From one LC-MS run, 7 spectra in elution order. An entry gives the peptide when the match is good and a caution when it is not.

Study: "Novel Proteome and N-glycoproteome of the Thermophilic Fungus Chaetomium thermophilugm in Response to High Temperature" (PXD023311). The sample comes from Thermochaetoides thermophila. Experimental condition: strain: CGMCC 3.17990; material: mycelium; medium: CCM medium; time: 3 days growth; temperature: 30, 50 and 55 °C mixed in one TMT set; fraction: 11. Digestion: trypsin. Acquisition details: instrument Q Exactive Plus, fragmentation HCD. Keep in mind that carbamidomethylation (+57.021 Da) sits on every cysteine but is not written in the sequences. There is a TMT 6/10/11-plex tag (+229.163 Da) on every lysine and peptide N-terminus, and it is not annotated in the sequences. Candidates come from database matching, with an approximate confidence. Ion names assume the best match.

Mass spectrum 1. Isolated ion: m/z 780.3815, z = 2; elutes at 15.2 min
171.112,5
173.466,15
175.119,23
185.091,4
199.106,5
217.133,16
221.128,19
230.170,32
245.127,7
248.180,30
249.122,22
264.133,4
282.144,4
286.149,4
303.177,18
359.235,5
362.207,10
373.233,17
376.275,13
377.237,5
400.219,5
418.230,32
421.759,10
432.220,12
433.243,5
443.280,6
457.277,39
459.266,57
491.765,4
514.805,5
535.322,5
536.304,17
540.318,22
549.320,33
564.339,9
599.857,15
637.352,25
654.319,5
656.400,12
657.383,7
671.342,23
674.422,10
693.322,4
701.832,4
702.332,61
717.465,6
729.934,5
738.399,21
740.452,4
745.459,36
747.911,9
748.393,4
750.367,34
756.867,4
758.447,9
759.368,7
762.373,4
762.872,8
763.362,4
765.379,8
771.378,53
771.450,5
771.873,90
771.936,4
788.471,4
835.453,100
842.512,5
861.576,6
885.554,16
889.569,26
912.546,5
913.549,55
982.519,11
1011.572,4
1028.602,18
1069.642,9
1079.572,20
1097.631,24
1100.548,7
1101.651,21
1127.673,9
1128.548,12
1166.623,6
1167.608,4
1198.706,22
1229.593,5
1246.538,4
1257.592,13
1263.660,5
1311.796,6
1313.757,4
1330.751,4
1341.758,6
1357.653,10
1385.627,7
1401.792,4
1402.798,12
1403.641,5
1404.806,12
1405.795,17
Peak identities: none made
Peptide call: unassigned

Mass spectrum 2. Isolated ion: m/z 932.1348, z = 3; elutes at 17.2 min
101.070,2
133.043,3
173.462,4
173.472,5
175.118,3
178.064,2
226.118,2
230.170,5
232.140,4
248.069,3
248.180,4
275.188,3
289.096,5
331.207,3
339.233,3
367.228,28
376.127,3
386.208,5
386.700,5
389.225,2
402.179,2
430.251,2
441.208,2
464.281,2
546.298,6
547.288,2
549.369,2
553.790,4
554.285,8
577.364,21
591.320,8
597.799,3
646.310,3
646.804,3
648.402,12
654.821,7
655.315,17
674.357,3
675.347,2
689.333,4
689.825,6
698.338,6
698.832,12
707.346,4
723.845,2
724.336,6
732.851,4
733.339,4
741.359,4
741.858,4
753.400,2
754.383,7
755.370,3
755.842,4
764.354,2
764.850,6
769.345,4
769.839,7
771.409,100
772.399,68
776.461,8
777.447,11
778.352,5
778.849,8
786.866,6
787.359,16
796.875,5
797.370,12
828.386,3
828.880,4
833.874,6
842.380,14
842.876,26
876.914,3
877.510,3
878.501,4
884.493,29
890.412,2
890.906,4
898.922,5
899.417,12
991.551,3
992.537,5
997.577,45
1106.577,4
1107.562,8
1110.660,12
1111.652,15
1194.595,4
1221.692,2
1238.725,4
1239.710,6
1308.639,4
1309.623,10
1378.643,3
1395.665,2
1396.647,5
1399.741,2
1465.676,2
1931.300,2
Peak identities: 175.12: y1, 232.14: y2, 331.21: y3, 546.30: y5, 674.36: y6, 771.41: y7, 386.21: y7(2+), 884.49: y8, 997.58: y9, 1110.66: y10, 1238.73: y11, 367.23: b1, 464.28: b2, 577.36: b3, 648.40: b4, 776.46: b5, 877.51: b6, 992.54: b7, 1107.56: b8, 554.29: b8(2+), 1194.60: b9, 597.80: b9(2+), 1309.62: b10, 655.32: b10(2+), 1396.65: b11, 698.83: b11(2+), 778.85: b12(2+), 842.88: b13(2+), 899.42: b14(2+), 753.40: y7-H2O, 754.38: y7-NH3, 1221.69: y11-NH3, 430.25: b6-H2O(2+), 646.31: b10-H2O(2+), 646.80: b10-NH3(2+), 1378.64: b11-H2O, 689.83: b11-H2O(2+), 769.84: b12-H2O(2+), 833.87: b13-H2O(2+), 890.41: b14-H2O(2+), 890.91: b14-NH3(2+), 339.23: a1, 549.37: a3, 226.12: internal-PQ, 248.07: internal-SC, 289.10: internal-CQ, 376.13: internal-SCQ, 402.18: internal-CQI, 441.21: internal-PQSQ, 101.07: imm(Q), 133.04: imm(C(cam)), 230.17: cleaved tag
Peptide call: HPIAQTN[+0.9840]DSDSCQIIIPQSQVGR (confidence 0.60); HPIAQ[+0.9840]TNDSDSCQIIIPQSQVGR (confidence 0.40)
These differ only in where the modification sits.
Organism: Chaetomium thermophilum

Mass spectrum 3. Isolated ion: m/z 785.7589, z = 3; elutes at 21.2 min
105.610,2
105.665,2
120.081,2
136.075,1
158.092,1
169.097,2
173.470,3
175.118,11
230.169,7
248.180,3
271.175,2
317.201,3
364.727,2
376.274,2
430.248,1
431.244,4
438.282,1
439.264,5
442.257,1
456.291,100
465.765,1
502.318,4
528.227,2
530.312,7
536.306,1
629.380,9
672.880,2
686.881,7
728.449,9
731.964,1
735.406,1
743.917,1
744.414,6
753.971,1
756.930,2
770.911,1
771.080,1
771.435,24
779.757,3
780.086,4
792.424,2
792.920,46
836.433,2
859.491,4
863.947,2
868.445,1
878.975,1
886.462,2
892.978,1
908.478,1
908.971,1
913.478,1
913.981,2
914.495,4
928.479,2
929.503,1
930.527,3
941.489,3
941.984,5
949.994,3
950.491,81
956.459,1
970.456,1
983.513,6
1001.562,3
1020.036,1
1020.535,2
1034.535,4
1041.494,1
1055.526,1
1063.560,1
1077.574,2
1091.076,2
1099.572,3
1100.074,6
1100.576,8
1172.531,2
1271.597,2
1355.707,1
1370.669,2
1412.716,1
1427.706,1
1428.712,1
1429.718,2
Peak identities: 175.12: y1, 456.29: y4, 771.44: y7, 886.46: y8, 983.51: y9, 863.95: y16(2+), 913.48: y17(2+), 1020.04: y19(2+), 317.20: b1, 431.24: b2, 530.31: b3, 629.38: b4, 728.45: b5, 859.49: b6, 930.53: b7, 1001.56: b8, 686.88: b11(2+), 735.41: b12(2+), 792.92: b13(2+), 836.43: b14(2+), 892.98: b15(2+), 950.49: b16(2+), 1034.54: b18(2+), 1091.08: b19(2+), 158.09: y1-NH3, 271.18: y2-NH3, 438.28: y4-H2O, 439.26: y4-NH3, 868.45: y8-H2O, 941.49: b16-H2O(2+), 941.98: b16-NH3(2+), 502.32: a3, 779.76: precursor-H2O(3+), 780.09: precursor-NH3(3+), 169.10: internal-PA, 528.23: internal-PN[+0.9840]SID, 230.17: cleaved tag, 913.98: y17(2+) isotope, 1020.54: y19(2+) isotope
Peptide call: SNVVVMAATNRPN[+0.9840]SIDPALR (confidence 0.99)
Calculated mass: 2354.2579 Da
Organism: Chaetomium thermophilum
Residues whose order the peaks leave open: T9-R11, P17-A18

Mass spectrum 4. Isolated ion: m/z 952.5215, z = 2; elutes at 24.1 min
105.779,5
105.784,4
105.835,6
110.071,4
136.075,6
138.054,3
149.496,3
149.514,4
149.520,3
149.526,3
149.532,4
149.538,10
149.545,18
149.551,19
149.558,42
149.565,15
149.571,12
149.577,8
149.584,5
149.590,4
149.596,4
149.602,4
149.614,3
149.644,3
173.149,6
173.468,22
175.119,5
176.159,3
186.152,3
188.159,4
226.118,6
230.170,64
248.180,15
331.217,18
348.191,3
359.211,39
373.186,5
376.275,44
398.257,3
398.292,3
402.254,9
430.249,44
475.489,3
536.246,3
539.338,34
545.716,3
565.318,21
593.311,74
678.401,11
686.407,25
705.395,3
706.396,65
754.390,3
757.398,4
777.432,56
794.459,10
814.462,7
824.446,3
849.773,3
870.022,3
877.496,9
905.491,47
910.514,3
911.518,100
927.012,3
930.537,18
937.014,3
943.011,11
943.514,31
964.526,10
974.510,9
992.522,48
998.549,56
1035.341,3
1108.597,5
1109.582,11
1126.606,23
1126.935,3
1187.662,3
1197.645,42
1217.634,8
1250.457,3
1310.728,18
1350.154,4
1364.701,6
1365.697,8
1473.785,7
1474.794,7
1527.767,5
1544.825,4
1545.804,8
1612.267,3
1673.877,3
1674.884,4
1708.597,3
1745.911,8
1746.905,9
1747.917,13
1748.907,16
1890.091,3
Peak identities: 376.28: y1, 539.34: y2, 686.41: y3, 814.46: y4, 911.52: y5, 998.55: y6, 1126.61: y7, 1197.65: y8, 1310.73: y9, 1473.79: y10, 1544.83: y11, 359.21: b1, 430.25: b2, 593.31: b3, 706.40: b4, 777.43: b5, 905.49: b6, 992.52: b7, 1217.63: b9, 1364.70: b10, 1527.77: b11, 1108.60: y7-H2O, 1109.58: y7-NH3, 974.51: b7-H2O, 331.22: a1, 402.25: a2, 565.32: a3, 678.40: a4, 877.50: a6, 964.53: a7, 943.01: precursor-H2O(2+), 943.51: precursor-NH3(2+), 226.12: internal-PQ, 348.19: internal-AYL, 373.19: internal-PQF, 536.25: internal-PQFY, 136.08: imm(Y), 230.17: cleaved tag, 1365.70: b10 isotope, 1474.79: y10 isotope
Peptide call: EAYLAQSPQFYK isolated at M+1 (confidence 0.99)
Calculated mass: 1902.0293 Da
Organism: Chaetomium thermophilum
Residues whose order the peaks leave open: none

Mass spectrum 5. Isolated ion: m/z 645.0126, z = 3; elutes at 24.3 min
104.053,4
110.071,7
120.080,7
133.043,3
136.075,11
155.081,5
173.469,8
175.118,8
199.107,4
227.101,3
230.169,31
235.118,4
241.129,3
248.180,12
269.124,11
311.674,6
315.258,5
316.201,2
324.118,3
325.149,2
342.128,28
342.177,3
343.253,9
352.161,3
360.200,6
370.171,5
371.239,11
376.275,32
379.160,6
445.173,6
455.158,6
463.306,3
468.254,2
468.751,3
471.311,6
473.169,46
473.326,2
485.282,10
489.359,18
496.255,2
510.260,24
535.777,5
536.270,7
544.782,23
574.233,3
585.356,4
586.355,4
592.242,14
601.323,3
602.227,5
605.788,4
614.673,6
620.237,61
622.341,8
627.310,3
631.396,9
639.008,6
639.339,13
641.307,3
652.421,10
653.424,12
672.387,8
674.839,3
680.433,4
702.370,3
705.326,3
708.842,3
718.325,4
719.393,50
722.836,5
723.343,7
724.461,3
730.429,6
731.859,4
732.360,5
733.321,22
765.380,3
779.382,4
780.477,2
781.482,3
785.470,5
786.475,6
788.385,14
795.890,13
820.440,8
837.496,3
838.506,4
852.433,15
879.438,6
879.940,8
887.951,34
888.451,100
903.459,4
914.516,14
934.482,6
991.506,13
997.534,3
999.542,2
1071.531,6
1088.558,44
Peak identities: 376.28: y1, 489.36: y2, 652.42: y3, 780.48: y5, 837.50: y6, 997.53: y7, 674.84: y10(2+), 731.86: y11(2+), 795.89: y12(2+), 343.25: b1, 471.31: b2, 585.36: b3, 672.39: b4, 785.47: b5, 723.34: y11-NH3(2+), 315.26: a1, 639.01: precursor-H2O(3+), 639.34: precursor-NH3(3+), 133.04: imm(C(cam)), 136.08: imm(Y), 230.17: cleaved tag, 732.36: y11(2+) isotope
Peptide call: LQNSLECGGAYLK, carrying a sodium ion in place of a proton (+21.982 Da) at an undetermined site (confidence 0.90)
Organism: Chaetomium thermophilum

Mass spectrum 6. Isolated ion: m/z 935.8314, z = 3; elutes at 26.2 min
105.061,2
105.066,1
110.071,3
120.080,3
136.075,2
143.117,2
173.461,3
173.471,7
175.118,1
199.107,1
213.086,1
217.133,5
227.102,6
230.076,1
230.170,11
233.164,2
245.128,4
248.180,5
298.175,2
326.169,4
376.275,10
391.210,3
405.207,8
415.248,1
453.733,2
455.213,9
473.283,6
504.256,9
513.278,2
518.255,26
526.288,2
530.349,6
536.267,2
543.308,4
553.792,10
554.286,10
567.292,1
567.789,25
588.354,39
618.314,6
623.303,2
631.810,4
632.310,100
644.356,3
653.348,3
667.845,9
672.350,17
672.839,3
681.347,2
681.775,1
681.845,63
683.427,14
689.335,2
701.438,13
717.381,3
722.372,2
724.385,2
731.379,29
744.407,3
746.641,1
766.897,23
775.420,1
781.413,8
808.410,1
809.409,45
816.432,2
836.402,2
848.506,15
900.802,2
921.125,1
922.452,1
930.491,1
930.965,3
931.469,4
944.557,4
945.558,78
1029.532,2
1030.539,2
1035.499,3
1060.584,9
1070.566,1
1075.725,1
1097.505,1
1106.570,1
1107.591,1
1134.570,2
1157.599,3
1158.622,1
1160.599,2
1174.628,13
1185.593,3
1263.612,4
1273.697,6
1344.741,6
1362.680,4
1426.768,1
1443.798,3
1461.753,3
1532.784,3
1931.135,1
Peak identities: 376.28: y1, 588.35: y3, 701.44: y4, 848.51: y5, 945.56: y6, 473.28: y6(2+), 1060.58: y7, 1174.63: y8, 1273.70: y9, 1344.74: y10, 1443.80: y11, 415.25: b2, 543.31: b3, 672.35: b4, 809.41: b5, 405.21: b5(2+), 453.73: b6(2+), 1035.50: b7, 518.26: b7(2+), 1134.57: b8, 567.79: b8(2+), 1263.61: b9, 632.31: b9(2+), 1362.68: b10, 681.85: b10(2+), 1461.75: b11, 731.38: b11(2+), 1532.78: b12, 766.90: b12(2+), 816.43: b13(2+), 930.97: b15(2+), 683.43: y4-H2O, 1157.60: y8-NH3, 1426.77: y11-NH3, 623.30: b9-H2O(2+), 672.84: b10-H2O(2+), 722.37: b11-H2O(2+), 922.45: b15-NH3(2+), 644.36: a4, 781.41: a5, 1106.57: a8, 199.11: internal-PE-CO, 213.09: internal-DP, 217.13: internal-PF-CO, 227.10: internal-PE, 230.08: internal-ND, 245.13: internal-PF, 326.17: internal-PEV, 455.21: internal-PEVE, 653.35: internal-PEVEVV, 110.07: imm(H), 120.08: imm(F), 230.17: cleaved tag, 931.47: b15(2+) isotope
Peptide call: NAQEHPEVEVVAVNDPFIE[-18.0106]TK (confidence 0.85); NAQEHPEVEVVAVNDPFIET[-18.0106]K (confidence 0.05)
These differ only in where the modification sits.
Calculated mass: 2804.4751 Da
Organism: Chaetomium thermophilum
Residues whose order the peaks leave open: N1-A2, E19-T20

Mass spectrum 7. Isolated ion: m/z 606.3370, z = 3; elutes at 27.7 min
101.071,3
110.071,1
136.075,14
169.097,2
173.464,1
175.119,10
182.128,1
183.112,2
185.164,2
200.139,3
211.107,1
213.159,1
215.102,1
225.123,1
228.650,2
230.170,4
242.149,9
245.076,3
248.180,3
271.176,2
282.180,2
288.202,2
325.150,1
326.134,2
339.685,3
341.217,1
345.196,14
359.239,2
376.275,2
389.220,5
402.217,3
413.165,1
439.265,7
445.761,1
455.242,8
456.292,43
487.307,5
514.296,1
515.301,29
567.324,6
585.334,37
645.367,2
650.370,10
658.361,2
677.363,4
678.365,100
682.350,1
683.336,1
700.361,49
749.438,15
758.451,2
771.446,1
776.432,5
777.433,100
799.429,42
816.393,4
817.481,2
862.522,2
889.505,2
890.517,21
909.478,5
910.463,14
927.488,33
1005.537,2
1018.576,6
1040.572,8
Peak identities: 175.12: y1, 288.20: y2, 359.24: y3, 456.29: y4, 228.65: y4(2+), 585.33: y5, 700.36: y6, 799.43: y7, 927.49: y8, 1040.57: y9, 345.20: b1, 402.22: b2, 515.30: b3, 678.37: b4, 777.43: b5, 890.52: b6, 1018.58: b7, 271.18: y2-NH3, 439.27: y4-NH3, 567.32: y5-H2O, 682.35: y6-H2O, 683.34: y6-NH3, 909.48: y8-H2O, 910.46: y8-NH3, 455.24: y8-H2O(2+), 487.31: a3, 650.37: a4, 749.44: a5, 862.52: a6, 169.10: internal-PA, 185.16: internal-VI-CO, 213.16: internal-VI, 215.10: internal-VD, 242.15: internal-IQ, 245.08: internal-DE, 282.18: internal-PAL, 341.22: internal-VIQ, 413.17: internal-DEPA, 101.07: imm(Q), 136.08: imm(Y), 230.17: cleaved tag
Peptide call: N[+0.9840]GIYVIQVDEPALR (confidence 0.99)
Calculated mass: 1815.9934 Da
Organism: Chaetomium thermophilum
Residues whose order the peaks leave open: none